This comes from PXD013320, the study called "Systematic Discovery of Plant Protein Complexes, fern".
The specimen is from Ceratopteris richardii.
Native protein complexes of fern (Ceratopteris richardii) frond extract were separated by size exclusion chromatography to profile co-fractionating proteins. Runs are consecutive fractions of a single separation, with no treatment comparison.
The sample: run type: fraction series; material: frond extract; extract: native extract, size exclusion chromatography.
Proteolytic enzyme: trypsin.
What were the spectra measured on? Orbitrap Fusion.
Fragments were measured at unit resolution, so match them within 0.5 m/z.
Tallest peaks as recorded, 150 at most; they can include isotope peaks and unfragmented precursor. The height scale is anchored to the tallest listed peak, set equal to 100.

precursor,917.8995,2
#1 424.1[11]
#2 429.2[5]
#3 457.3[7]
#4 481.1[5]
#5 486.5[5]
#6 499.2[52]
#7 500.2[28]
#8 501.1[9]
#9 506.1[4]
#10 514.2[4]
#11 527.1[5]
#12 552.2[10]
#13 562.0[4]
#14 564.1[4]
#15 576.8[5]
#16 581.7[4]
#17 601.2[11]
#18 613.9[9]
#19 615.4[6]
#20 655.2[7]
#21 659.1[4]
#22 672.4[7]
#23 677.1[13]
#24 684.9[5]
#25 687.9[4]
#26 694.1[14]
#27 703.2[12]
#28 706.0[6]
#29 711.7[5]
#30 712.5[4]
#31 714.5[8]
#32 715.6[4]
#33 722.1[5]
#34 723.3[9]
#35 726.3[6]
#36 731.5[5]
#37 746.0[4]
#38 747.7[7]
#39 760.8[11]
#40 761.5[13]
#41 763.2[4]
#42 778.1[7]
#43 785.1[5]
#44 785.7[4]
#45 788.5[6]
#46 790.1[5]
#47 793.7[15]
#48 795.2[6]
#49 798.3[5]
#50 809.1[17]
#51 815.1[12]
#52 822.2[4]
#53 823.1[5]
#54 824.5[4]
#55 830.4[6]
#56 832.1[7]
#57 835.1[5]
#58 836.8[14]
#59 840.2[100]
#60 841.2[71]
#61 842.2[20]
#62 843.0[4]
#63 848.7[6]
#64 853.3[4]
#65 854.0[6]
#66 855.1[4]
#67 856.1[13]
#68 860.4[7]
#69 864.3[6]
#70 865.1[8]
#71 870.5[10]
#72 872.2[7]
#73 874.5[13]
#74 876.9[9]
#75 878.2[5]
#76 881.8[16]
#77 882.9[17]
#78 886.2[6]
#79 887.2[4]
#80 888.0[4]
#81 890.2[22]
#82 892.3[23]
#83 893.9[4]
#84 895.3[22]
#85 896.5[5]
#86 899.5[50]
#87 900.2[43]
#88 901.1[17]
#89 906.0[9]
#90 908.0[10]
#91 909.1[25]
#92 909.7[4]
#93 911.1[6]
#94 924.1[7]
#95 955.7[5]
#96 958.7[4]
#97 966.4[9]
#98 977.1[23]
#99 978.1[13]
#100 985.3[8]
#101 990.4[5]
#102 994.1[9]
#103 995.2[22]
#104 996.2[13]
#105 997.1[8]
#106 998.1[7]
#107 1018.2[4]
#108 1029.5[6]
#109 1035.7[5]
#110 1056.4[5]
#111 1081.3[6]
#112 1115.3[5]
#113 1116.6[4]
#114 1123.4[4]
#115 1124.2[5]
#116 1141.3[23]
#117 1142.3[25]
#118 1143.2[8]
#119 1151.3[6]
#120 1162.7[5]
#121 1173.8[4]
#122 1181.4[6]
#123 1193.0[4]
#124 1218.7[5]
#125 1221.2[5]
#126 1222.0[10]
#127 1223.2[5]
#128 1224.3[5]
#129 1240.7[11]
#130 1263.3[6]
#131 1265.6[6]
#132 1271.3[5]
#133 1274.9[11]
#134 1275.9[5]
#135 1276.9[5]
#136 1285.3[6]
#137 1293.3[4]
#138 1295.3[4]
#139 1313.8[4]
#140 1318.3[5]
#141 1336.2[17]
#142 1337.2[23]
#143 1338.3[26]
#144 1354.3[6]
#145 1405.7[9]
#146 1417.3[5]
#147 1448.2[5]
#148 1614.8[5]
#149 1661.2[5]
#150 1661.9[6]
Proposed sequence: MGYENVDDAPEDPVQR (confidence 0.99)
Molecular formula: C76H115N21O30S; Matched intensity: 22%; Protein's organism: Ceratopteris richardii; Residues whose order the peaks leave open: M1-V6, P10-D12, P13-R16
Peak identities:
m/z 499.2: y4
m/z 677.1: b6-NH3
m/z 694.1: b6
m/z 809.1: b7
m/z 822.2: y7-H2O
m/z 840.2: y7
m/z 924.1: b8
m/z 977.1: b9-H2O
m/z 978.1: b9-H2O M+1
m/z 995.2: b9
m/z 996.2: b9 M+1
m/z 1123.4: y10-H2O
m/z 1141.3: y10
m/z 1318.3: b12-H2O
m/z 1336.2: b12